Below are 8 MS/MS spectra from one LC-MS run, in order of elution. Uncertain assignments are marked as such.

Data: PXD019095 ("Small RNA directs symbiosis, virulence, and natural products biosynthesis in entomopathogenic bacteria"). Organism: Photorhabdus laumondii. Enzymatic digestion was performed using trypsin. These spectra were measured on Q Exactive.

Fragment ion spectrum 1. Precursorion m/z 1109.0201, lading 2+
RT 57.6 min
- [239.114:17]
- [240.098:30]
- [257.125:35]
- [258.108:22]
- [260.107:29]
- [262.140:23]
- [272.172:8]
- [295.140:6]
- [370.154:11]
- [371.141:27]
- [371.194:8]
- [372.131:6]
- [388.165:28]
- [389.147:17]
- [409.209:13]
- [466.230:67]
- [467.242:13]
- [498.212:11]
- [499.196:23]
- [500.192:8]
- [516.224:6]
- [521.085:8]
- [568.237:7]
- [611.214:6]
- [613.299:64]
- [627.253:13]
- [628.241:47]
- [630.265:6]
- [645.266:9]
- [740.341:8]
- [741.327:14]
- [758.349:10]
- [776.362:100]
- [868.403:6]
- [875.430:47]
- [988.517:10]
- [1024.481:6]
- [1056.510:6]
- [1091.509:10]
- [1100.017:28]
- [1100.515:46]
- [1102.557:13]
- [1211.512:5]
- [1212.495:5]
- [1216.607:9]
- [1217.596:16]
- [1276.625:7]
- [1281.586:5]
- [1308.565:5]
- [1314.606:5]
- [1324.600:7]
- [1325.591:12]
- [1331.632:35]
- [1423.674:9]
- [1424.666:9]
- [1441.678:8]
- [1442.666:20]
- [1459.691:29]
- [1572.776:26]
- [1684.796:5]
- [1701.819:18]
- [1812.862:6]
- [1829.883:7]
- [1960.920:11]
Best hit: QQMQELQNN(+0.98)NIVYFGFDK
Assignment confidence: moderate, 65%
Competing matches: QQMQELQN(+0.98)NNIVYFGFDK (very low, 30%)
Species: Photorhabdus laumondii
Ion assignments, assuming the first:
239.114	b2-H2O
240.098	b2-NH3
257.125	b2
258.108	internal QE
260.107	internal QM
262.140	y2
370.154	b3-H2O
371.141	b3-NH3
371.194	internal QEL
388.165	b3
389.147	internal MQE
409.209	y3
466.230	y4
498.212	b4-H2O
499.196	b4-NH3
500.192	b4-NH3 13C
516.224	b4
613.299	y5
627.253	b5-H2O
628.241	b5-NH3
645.266	b5
740.341	b6-H2O
741.327	b6-NH3
758.349	b6
776.362	y6
868.403	b7-H2O
875.430	y7
988.517	y8
1100.017	prec-H2O^2+
1100.515	prec-NH3^2+
1102.557	y9
1211.512	b10-H2O
1212.495	b10-NH3
1217.596	y10
1314.606	y11-NH3
1324.600	b11-H2O
1325.591	b11-NH3
1331.632	y11
1423.674	b12-H2O
1424.666	b12-H2O 13C
1441.678	b12
1442.666	y12-NH3
1459.691	y12
1572.776	y13
1684.796	y14-NH3
1701.819	y14
1812.862	y15-NH3
1829.883	y15
1960.920	y16

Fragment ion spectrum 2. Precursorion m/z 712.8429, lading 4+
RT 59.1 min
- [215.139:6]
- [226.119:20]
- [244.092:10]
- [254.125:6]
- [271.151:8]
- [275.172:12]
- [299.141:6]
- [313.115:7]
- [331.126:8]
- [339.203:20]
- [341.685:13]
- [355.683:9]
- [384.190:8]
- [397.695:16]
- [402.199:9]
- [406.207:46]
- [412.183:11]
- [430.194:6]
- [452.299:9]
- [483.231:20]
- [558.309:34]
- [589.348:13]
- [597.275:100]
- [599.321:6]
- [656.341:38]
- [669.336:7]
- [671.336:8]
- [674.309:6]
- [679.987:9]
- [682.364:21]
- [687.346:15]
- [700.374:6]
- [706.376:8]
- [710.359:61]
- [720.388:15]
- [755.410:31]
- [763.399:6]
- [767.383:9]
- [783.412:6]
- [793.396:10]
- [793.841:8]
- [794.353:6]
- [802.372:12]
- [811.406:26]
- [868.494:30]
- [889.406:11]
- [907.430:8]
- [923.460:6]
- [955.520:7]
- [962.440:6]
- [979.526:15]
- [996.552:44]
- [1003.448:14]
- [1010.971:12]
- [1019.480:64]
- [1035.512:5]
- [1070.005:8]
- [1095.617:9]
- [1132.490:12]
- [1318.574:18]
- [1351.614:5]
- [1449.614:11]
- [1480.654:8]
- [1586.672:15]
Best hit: NRPN(+0.98)NITPQLIHMWENSDEPWGAK
Assignment confidence: moderate, 80%
Competing matches: NRPNN(+0.98)ITPQLIHMWENSDEPWGAK (very low, 15%)
Species: Photorhabdus laumondii
Ion assignments, assuming the first:
215.139	internal IT
226.119	internal PQ
244.092	internal EN
254.125	b2-NH3
271.151	b2
275.172	y3
299.141	b5^2+
313.115	internal ENS-H2O
331.126	internal ENS
339.203	internal PQL
355.683	b6^2+
397.695	b7-NH3^2+
406.207	b7^2+
483.231	b4
558.309	y5
589.348	internal PQLIH
597.275	b5
669.336	y6-H2O
679.987	y17^3+
682.364	a6
687.346	y6
700.374	b12^2+
710.359	b6
720.388	internal PQLIHM
783.412	a7
793.396	b7-H2O
793.841	y13^2+
794.353	y13^2+ 13C
802.372	y7
811.406	b7
889.406	y8
923.460	b15^2+
962.440	y16-NH3^2+
1003.448	y9
1010.971	y17-NH3^2+
1019.480	y17^2+
1070.005	y18^2+
1132.490	y10
1318.574	y11
1351.614	b23^2+
1449.614	y12
1586.672	y13

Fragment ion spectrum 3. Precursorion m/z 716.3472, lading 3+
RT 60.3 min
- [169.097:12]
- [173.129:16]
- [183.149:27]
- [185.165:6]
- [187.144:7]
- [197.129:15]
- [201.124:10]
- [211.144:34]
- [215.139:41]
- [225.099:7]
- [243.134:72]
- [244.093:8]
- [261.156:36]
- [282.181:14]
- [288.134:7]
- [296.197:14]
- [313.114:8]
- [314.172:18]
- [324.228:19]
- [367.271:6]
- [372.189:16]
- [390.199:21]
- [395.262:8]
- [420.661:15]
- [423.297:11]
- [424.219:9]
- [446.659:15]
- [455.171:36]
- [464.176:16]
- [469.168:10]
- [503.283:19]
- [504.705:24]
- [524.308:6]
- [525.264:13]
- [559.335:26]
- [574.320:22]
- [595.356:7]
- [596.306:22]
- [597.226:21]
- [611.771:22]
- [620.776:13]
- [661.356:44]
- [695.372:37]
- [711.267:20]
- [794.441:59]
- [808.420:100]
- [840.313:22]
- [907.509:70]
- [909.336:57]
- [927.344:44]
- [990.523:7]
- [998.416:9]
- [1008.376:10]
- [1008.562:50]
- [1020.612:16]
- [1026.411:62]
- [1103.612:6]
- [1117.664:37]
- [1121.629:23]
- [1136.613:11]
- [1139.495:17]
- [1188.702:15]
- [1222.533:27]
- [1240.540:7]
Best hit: HSN(+0.98)EQNESVLTVFSAIENK
Assignment confidence: high, 95%
Bond coverage: 15 of 18; Species: Photorhabdus laumondii
Ion assignments:
173.129	internal TV-CO
187.144	internal LT-CO
197.129	internal LT-H2O
201.124	internal TV
215.139	internal LT
225.099	b2
243.134	internal IE
244.093	internal NE
261.156	y2
314.172	internal AIE
372.189	y3-H2O
390.199	y3
420.661	b7^2+
455.171	b8-H2O^2+
464.176	b8^2+
469.168	b4
503.283	y4
504.705	b9-H2O^2+
574.320	y5
597.226	b5
611.771	b11-H2O^2+
620.776	b11^2+
661.356	y6
711.267	b6
808.420	y7
840.313	b7
909.336	b8-H2O
927.344	b8
990.523	y9-H2O
998.416	a9
1026.411	b9
1103.612	y10-H2O
1121.629	y10
1139.495	b10
1222.533	b11-H2O
1240.540	b11

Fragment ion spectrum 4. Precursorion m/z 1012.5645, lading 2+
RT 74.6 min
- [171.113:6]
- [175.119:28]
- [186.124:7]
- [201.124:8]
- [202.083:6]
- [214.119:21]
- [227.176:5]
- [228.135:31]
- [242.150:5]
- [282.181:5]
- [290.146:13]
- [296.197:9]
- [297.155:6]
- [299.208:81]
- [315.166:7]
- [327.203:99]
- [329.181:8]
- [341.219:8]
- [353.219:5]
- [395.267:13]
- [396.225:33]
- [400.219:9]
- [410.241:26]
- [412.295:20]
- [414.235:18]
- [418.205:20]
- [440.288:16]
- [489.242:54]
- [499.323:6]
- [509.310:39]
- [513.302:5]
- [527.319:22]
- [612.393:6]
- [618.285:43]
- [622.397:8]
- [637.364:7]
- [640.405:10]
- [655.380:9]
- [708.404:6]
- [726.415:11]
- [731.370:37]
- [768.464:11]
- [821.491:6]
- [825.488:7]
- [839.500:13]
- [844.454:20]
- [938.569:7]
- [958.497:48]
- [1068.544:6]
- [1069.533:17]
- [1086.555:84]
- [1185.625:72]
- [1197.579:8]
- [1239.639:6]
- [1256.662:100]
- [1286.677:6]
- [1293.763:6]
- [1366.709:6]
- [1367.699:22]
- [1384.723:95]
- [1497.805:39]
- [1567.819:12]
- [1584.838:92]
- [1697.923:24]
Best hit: IGGVISLQAVQNLLEAQDR
Assignment confidence: very high, 99%
Bond coverage: 17 of 18; Species: Photorhabdus laumondii; Peptide ends: one end was not made by the enzyme
Ion assignments:
171.113	b2
175.119	y1
201.124	internal IS
214.119	internal GGV
227.176	internal LL
228.135	b3
242.150	internal LQ
290.146	y2
299.208	a4
327.203	b4
329.181	internal SLQ
341.219	internal NLL
400.219	internal SLQA
412.295	a5
418.205	y3
440.288	b5
489.242	y4
499.323	a6
509.310	b6-H2O
527.319	b6
618.285	y5
622.397	b7-H2O
640.405	b7
731.370	y6
768.464	b8
821.491	b9-H2O
839.500	b9
844.454	y7
938.569	b10
958.497	y8
1068.544	y9-H2O
1069.533	y9-NH3
1086.555	y9
1185.625	y10
1239.639	y11-NH3
1256.662	y11
1293.763	b13
1366.709	y12-H2O
1367.699	y12-NH3
1384.723	y12
1497.805	y13
1567.819	y14-NH3
1584.838	y14
1697.923	y15

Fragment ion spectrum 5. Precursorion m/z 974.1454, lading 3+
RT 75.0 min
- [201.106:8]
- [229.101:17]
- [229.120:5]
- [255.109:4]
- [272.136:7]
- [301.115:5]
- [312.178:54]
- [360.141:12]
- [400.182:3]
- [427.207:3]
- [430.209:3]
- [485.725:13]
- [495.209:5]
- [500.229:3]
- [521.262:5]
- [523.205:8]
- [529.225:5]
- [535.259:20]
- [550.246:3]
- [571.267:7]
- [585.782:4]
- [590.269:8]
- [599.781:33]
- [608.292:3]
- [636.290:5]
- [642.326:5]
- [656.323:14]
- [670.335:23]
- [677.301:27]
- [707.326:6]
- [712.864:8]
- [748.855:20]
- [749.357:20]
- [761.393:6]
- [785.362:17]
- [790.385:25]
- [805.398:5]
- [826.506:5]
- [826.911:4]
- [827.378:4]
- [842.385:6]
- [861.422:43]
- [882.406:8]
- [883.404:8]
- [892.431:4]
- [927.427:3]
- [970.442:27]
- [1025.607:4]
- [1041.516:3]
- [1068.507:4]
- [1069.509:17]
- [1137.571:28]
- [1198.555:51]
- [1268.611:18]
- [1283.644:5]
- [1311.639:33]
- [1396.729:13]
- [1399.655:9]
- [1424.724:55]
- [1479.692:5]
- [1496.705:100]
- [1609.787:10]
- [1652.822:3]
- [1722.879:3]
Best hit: DRPMAVN(+0.98)GQVEILPMMYLALSYDHR
Assignment confidence: very high, 99%
Bond coverage: 20 of 24; Species: Photorhabdus laumondii
Ion assignments:
201.106	internal PM-CO
229.101	internal PM
229.120	internal VE
255.109	b2-NH3
272.136	b2
301.115	internal N(+0.98)GQ
312.178	y2
360.141	internal PMM
400.182	internal VN(+0.98)GQ
427.207	y3
485.725	b9^2+
500.229	b4
523.205	internal PMMY
535.259	b10^2+
571.267	b5
590.269	y4
599.781	b11^2+
636.290	internal PMMYL
656.323	b12^2+
670.335	b6
677.301	y5
707.326	internal PMMYLA
712.864	b13^2+
748.855	y12^2+
749.357	y12^2+ 13C
761.393	b14^2+
785.362	b7
790.385	y6
805.398	y13^2+
826.911	b15^2+
842.385	b8
861.422	y7
892.431	b16^2+
970.442	b9
1041.516	a10
1069.509	b10
1137.571	y9
1198.555	b11
1268.611	y10
1283.644	a12
1311.639	b12
1396.729	a13
1399.655	y11
1424.724	b13
1496.705	y12
1609.787	y13
1652.822	b15
1722.879	y14

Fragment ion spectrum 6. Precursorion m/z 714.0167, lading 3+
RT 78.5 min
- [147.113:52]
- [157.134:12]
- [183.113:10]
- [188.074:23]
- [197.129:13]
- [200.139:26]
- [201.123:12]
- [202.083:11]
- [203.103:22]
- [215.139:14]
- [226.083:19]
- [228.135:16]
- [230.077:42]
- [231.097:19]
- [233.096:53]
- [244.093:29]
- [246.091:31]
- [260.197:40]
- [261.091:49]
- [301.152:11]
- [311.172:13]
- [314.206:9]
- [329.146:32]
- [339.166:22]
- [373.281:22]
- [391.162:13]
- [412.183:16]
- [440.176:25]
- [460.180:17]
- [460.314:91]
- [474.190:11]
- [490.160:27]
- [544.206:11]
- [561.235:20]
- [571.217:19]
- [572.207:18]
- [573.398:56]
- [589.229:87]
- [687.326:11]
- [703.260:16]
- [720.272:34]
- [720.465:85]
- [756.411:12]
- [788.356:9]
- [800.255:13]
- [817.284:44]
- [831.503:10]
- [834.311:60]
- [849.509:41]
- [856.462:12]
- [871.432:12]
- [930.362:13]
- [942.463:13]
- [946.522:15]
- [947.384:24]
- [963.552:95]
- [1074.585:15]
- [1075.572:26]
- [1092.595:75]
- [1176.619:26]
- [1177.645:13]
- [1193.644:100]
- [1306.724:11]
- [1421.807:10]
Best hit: MEN(+0.98)NVMNITENEFLSLIK
Assignment confidence: moderate, 65%
Competing matches: MENN(+0.98)VMNITENEFLSLIK (very low, 30%)
Species: Photorhabdus laumondii
Ion assignments, assuming the first:
147.113	y1
183.113	internal LS-H2O
197.129	internal IT-H2O
200.139	internal NI-CO
201.123	internal LS
202.083	internal N(+0.98)N-CO
203.103	internal TE-CO
215.139	internal IT
226.083	internal EN-H2O
228.135	internal NI
230.077	internal N(+0.98)N
231.097	internal TE
233.096	a2
244.093	internal EN
246.091	internal MN
260.197	y2
261.091	b2
314.206	internal LSL
329.146	internal N(+0.98)NV
373.281	y3
391.162	internal NEF
460.180	internal N(+0.98)NVM
460.314	y4
474.190	internal TENE
490.160	b4
561.235	a5
571.217	b5-H2O
572.207	b5-NH3
573.398	y5
589.229	b5
720.272	b6
720.465	y6
817.284	b7-NH3
831.503	y7-H2O
834.311	b7
849.509	y7
930.362	b8-NH3
946.522	y8-NH3
963.552	y8
1074.585	y9-H2O
1075.572	y9-NH3
1092.595	y9
1176.619	y10-NH3
1193.644	y10
1306.724	y11

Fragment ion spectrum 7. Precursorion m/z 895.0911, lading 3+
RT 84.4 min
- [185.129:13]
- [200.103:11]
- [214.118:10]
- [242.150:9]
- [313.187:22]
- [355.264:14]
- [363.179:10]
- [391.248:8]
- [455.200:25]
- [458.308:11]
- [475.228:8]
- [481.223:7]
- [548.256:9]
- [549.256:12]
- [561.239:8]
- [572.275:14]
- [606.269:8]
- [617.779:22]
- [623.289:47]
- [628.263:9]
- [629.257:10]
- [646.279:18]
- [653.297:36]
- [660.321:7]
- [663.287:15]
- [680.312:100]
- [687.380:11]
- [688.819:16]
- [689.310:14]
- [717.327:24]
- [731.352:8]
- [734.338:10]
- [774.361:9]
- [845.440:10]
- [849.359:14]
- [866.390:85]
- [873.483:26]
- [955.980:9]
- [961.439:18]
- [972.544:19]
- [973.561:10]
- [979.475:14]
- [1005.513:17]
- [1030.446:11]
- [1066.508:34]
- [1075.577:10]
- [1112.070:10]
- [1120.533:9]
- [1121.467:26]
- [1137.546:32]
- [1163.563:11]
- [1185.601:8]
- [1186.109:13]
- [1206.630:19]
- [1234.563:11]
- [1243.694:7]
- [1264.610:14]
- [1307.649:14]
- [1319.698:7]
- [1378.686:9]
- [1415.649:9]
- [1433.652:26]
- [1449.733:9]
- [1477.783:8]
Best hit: TAGSSGANPFAC(+57.02)IAAGIASLWGPAHGGAN
Assignment confidence: very high, 99%
Bond coverage: 14 of 28; Species: Photorhabdus laumondii; Peptide ends: one end was not made by the enzyme
Ion assignments:
185.129	internal IA
200.103	internal AAG
242.150	internal AGI
313.187	internal IAAG
363.179	internal GPAH
455.200	y5
606.269	y7-NH3
623.289	y7
628.263	b8-H2O
629.257	b8-NH3
646.279	b8
660.321	internal PFAC(+57.02)IA
663.287	y8-NH3
680.312	y8
849.359	y9-NH3
866.390	y9
961.439	b11
979.475	y10
1066.508	y11
1121.467	b12
1137.546	y12
1234.563	b13
1307.649	y14
1378.686	y15
1415.649	b16-H2O
1433.652	b16
1449.733	y16

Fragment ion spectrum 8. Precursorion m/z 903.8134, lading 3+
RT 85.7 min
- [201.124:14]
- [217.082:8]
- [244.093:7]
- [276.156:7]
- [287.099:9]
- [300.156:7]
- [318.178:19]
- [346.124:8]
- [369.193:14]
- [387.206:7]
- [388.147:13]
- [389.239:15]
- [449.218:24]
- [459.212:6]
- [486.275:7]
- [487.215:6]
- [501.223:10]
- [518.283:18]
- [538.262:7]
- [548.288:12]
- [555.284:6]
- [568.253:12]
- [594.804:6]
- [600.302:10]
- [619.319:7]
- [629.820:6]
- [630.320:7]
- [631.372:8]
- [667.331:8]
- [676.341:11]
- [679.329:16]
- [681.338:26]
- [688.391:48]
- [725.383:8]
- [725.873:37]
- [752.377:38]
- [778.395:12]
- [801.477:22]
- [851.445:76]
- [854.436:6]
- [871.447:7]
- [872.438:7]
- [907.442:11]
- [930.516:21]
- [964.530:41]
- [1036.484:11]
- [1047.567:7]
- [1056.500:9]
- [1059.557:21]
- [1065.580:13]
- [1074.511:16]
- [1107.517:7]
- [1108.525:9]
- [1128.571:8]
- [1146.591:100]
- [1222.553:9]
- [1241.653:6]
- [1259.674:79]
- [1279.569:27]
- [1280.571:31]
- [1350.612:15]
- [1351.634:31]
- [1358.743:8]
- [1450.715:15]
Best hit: AMLHDIAVLTN(+0.98)GNVISEEIGLELEK
Assignment confidence: high, 85%
Bond coverage: 18 of 24; Species: Photorhabdus laumondii
Ion assignments:
201.124	internal IS
217.082	internal TN(+0.98)
276.156	y2
287.099	internal N(+0.98)GN
300.156	internal DIA
346.124	internal SEE
388.147	internal TN(+0.98)GN
389.239	y3
459.212	internal ISEE
518.283	y4
568.253	b5
619.319	b12^2+
631.372	y5
667.331	b13-H2O^2+
676.341	b13^2+
681.338	b6
688.391	y6
725.873	b14^2+
752.377	b7
801.477	y7
851.445	b8
930.516	y8
964.530	b9
1047.567	b10-H2O
1059.557	y9
1065.580	b10
1128.571	y10-H2O
1146.591	y10
1241.653	y11-H2O
1259.674	y11
1358.743	y12